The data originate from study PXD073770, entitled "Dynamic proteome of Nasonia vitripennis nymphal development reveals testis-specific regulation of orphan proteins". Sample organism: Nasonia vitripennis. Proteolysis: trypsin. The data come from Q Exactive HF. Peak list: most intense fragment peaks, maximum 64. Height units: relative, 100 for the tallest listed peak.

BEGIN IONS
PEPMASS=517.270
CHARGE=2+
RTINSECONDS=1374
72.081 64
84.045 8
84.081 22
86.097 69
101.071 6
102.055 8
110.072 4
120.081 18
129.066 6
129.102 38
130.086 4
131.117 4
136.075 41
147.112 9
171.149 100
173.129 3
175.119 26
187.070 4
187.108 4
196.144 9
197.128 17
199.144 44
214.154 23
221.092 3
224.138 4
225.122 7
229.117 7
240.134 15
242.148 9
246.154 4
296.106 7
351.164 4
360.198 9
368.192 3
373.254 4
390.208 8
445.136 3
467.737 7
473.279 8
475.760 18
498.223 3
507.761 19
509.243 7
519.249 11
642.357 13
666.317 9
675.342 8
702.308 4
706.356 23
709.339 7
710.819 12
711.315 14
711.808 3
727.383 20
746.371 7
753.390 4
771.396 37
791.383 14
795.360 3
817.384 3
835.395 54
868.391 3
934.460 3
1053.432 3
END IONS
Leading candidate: VVEGM(ox)EVVR
Confidence in the match: 99%
Alternative assignments: -
PTMs: oxidation on M5 | Cleavages seen: 5 of 8 | Taxon: Nasonia vitripennis | Observed mass: 1032.525 Da | Residues whose order the peaks leave open: G4-E6
Assignments: 72.081 = imm(V) | 84.045 = imm(E-H2O) | 102.055 = imm(E) | 171.149 = a2+ | 175.119 = y1+ | 199.144 = b2+ | 373.254 = y3+ | 467.737 = y8++ | 642.357 = y6-CH4SO+ | 706.356 = y6+ | 771.396 = y7-CH4SO+ | 817.384 = y7-H2O+ | 835.395 = y7+ | 934.460 = y8+
Likely also present: IQEKEEEFENTR/3 at m/z 517.91, with 242.148 = b2+ | 390.208 = y3+ | 519.249 = y4+ | 666.317 = y5+ | 795.360 = y6+